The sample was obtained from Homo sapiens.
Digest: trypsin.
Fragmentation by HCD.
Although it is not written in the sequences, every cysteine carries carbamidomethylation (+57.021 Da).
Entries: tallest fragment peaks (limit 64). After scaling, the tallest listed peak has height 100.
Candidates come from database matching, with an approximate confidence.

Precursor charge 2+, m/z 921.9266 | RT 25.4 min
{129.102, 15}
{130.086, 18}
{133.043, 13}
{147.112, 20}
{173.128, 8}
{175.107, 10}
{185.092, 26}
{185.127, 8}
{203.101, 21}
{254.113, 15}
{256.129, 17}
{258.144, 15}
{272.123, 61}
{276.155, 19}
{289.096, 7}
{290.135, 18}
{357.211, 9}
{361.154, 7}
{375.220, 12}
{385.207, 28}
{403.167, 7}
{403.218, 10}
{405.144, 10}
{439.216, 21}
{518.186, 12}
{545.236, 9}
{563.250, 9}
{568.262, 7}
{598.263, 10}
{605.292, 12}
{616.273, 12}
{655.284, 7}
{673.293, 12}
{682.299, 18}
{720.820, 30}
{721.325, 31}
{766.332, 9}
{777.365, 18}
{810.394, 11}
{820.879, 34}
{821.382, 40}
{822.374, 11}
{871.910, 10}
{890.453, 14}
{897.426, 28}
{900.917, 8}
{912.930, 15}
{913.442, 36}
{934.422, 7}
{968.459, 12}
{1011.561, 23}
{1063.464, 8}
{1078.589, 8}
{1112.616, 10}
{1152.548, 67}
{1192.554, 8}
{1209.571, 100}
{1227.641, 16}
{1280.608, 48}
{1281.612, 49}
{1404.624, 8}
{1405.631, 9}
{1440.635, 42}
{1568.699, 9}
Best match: TTSLCAGPSASKNEYEK
Estimated confidence: 99%
Elemental formula: C76H123N21O30S | Monoisotopic mass: 1841.8465 Da | Mass error: -4.3 ppm | Explained intensity: 79% | Backbone bonds with an ion: 14 of 16 | From protein: Kanadaptin (SLC4A1AP, Q9BWU0) | Residues: 672-688 | Taxon: Homo sapiens | Measured neutral mass: 1841.839 Da | Residues whose order the peaks leave open: P8-S9
Peak annotations: 129.102 (y1-H2O), 130.086 (y1-NH3), 133.043 (immonium C(cam)), 147.112 (y1), 175.107 (a2), 185.092 (b2-H2O), 203.101 (b2), 256.129 (internal PSA), 258.144 (y2-H2O), 272.123 (b3-H2O), 276.155 (y2), 289.096 (internal CAG), 290.135 (b3), 361.154 (internal SLC), 375.220 (a4), 385.207 (b4-H2O), 403.218 (b4), 439.216 (y3), 545.236 (b5-H2O), 563.250 (b5), 568.262 (y4), 605.292 (y11++), 616.273 (b6-H2O), 673.293 (b7-H2O), 682.299 (y5), 720.820 (y13++), 721.325 (y13++ isotope), 777.365 (y14++), 810.394 (y6), 820.879 (y15++), 821.382 (y15++ isotope), 897.426 (y7), 912.930 (precursor-H2O++), 968.459 (y8), 1152.548 (y10), 1192.554 (y11-NH3), 1209.571 (y11), 1280.608 (y12), 1281.612 (y12 isotope), 1404.624 (b14), 1405.631 (b14 isotope), 1440.635 (y13)